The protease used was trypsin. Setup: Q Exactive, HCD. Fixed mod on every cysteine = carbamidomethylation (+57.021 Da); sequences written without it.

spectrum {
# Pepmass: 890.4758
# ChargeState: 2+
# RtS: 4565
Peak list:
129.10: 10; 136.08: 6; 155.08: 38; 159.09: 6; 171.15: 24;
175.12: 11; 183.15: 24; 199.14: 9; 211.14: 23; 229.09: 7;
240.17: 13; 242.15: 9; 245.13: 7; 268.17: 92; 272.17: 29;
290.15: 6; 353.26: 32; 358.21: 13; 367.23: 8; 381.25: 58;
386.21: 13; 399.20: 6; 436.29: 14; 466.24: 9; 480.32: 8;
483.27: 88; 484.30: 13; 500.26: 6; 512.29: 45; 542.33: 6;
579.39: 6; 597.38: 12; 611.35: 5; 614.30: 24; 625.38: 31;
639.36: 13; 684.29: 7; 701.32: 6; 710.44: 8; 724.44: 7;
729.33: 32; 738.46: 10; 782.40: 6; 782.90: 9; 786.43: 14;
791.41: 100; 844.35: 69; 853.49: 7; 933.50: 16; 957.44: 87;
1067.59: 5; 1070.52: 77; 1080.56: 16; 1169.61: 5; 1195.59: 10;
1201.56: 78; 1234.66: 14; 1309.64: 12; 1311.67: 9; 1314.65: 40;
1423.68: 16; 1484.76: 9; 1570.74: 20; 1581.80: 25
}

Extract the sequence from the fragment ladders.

The precursor ion (m/z 890.4758, charge 2+) has a neutral mass of 1778.937 Da.

y-ion series, C-terminus onward, starting at 19.018 (water plus a proton):
y1 175.12: +156.10 = R
y2 272.17: +97.05 = P
y3 386.21: +114.04 = N
y4 500.26: +114.05 = N
y5 614.30: +114.04 = N
y6 729.33: +115.03 = D
y7 844.35: +115.02 = D
y8 957.44: +113.09 = L/I
y9 1070.52: +113.08 = L/I
y10 1201.56: +131.04 = M
y11 1314.65: +113.09 = L/I
y13 1484.76: +170.11 = a gap that may be A + V, or G + L/I (this step gives no order)
y14 1581.80: +97.04 = P
Spacing between the final y ion and MH+: 198.14 = possibly V + V

The b-ion series, read from the N-terminus, with a start of 1.007 (one proton):
b2 199.14: +198.13 = possibly V + V
b 579.39: +380.25 = a gap of unknown composition

From these steps alone: [198.13]P[170.11]LMLLDDNNNPR. Leu and Ile weigh the same, so both are written L.

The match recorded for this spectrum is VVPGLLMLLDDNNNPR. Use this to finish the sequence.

Gap 198.13 -> VV (198.137)
Gap 170.11 -> GL (170.106)
Total: 1778.935 Da calculated, 1778.937 Da from the precursor.

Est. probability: 99%
What each peak is: 155.08 internal PG, 171.15 a2, 175.12 y1, 199.14 b2, 229.09 internal NN, 245.13 internal LM, 268.17 internal PGL, 272.17 y2, 358.21 internal LLM, 367.23 internal VPGL, 381.25 internal PGLL, 386.21 y3, 500.26 y4, 512.29 internal PGLLM, 579.39 b6, 614.30 y5, 625.38 internal PGLLML, 729.33 y6, 782.40 y14-H2O^2, 782.90 y14-NH3^2, 791.41 y14^2, 844.35 y7, 957.44 y8, 1070.52 y9, 1201.56 y10, 1314.65 y11, 1484.76 y13, 1581.80 y14